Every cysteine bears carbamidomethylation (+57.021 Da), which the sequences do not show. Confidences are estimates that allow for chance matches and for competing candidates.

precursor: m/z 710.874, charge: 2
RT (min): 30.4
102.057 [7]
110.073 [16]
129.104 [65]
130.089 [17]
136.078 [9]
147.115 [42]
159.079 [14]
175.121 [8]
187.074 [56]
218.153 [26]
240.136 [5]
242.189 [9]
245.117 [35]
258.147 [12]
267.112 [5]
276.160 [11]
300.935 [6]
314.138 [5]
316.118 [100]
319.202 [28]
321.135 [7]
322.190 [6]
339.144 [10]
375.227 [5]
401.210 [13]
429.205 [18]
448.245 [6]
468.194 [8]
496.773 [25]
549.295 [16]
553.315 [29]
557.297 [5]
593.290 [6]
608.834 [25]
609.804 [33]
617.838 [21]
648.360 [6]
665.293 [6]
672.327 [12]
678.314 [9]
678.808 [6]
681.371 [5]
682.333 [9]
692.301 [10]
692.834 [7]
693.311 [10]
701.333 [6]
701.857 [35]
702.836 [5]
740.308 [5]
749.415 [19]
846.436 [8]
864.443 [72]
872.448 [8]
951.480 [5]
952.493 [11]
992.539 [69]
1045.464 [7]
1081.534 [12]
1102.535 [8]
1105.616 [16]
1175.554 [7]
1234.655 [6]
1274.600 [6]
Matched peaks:
m/z 147.115: y1 +K
m/z 218.153: y2 +A
m/z 319.202: y3 +T
m/z 448.245: y4 +E
m/z 549.295: y5 +T
m/z 648.360: y6 +V
m/z 749.415: y7 +T
m/z 864.443: y8 +D
m/z 992.539: y9 +K
m/z 496.773: y9++
m/z 1105.616: y10 +I
m/z 553.315: y10++
m/z 617.838: y11++ +E
m/z 187.074: b2 +GE
m/z 316.118: b3 +E
m/z 429.205: b4 +I
m/z 557.297: b5 +K
m/z 672.327: b6 +D
m/z 872.448: b8 +TV
m/z 1102.535: b10 +TE
m/z 129.104: y1-H2O
m/z 130.089: y1-NH3
m/z 846.436: y8-H2O
m/z 608.834: y11-H2O++
m/z 593.290: b11-H2O++
m/z 159.079: a2
m/z 401.210: a4
m/z 242.189: int(IK)
m/z 102.057: imm E
Top candidate: GEEIKDTVTETAK - 99%
Backbone bonds with an ion: 11 of 12 | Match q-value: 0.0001 | Protein match: YtxH domain-containing protein (RAK27_06805, A0AAW9K207) | Residues: 128-140 | Taxon: Carnobacterium maltaromaticum | Precursor neutral mass: 1419.733 Da | Residues the ladder does not order: G1-E2

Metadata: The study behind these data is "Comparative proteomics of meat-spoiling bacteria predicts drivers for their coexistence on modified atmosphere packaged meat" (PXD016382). Recorded for this sample: material: bacterial cells; medium: meat simulation medium; time: exponential growth phase. For digestion, trypsin was used. Setup: Q Exactive HF-X, HCD.